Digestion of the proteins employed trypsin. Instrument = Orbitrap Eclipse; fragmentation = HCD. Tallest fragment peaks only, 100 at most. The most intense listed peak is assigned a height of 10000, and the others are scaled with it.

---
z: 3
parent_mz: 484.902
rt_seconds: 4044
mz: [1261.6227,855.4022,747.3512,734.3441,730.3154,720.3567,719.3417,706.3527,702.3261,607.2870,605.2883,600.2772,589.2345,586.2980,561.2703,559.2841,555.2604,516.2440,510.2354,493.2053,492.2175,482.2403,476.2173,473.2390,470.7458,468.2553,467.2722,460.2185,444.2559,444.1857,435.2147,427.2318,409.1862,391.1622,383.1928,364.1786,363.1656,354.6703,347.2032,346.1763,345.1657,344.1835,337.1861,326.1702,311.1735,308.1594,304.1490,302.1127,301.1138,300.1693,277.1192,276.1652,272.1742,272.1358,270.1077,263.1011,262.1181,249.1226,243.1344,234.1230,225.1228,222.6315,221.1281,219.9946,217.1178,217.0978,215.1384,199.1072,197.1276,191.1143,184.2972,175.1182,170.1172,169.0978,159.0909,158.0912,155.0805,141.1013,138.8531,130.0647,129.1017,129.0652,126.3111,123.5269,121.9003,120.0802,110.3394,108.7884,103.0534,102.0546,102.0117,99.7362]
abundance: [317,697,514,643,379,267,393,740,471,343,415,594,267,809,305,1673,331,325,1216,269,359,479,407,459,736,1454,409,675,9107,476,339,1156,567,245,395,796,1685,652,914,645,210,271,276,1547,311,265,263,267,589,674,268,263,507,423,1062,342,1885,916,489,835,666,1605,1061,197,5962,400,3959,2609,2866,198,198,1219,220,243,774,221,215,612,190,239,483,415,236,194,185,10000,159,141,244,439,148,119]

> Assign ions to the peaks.
120.0802 [imm. F], 444.2559 [y4], 559.2841 [y5], 222.6315 [y4++], 175.1182 [y1], 427.2318 [y4-NH3], 347.2032 [y3], 159.0909 [imm. W], 706.3527 [y6], 300.1693 [b2], 600.2772 [b5], 301.1138 [GEN internal], 409.1862 [NFF internal], 747.3512 [b6], 272.1742 [a2], 102.0546 [imm. E], 730.3154 [b6-NH3], 276.1652 [y2], 391.1622 [ENF internal], 158.0912 [y1-NH3], 345.1657 [y6-NH3++]

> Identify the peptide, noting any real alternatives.
LWGENFFDPATR, 99%

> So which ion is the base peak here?
The signal at m/z 120.0802 corresponds to imm. F, namely the immonium ion of phenylalanine.

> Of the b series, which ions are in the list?
b2, b5 and b6.